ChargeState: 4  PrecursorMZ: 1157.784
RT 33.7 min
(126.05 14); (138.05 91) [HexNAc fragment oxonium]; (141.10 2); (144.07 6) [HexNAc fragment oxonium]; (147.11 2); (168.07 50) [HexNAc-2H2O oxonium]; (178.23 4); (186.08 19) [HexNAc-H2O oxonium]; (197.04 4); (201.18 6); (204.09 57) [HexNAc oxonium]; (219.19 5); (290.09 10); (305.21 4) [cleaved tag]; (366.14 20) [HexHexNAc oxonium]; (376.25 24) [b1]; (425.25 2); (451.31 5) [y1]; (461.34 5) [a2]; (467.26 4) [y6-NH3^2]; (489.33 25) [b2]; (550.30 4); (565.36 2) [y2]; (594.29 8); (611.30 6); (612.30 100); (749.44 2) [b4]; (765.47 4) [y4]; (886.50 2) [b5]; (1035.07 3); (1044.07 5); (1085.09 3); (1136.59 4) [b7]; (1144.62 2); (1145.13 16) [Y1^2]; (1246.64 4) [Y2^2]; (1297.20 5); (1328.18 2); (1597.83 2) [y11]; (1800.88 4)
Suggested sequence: [+304.2054]-AIPYHSYNASINK[+304.2054] carrying about 2540 Da of N-glycan of unsettled composition, taking the precursor as the M+2 isotope peak
Confidence in the match: 90%
Measured neutral mass: 4627.107 Da

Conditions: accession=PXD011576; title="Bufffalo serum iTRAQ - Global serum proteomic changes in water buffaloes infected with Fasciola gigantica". Sample from Bos taurus. The sample: material: serum; extract: abundant protein depletion (ProteoMiner), tryptic peptides. enzyme=trypsin. Setup: LTQ Orbitrap, HCD.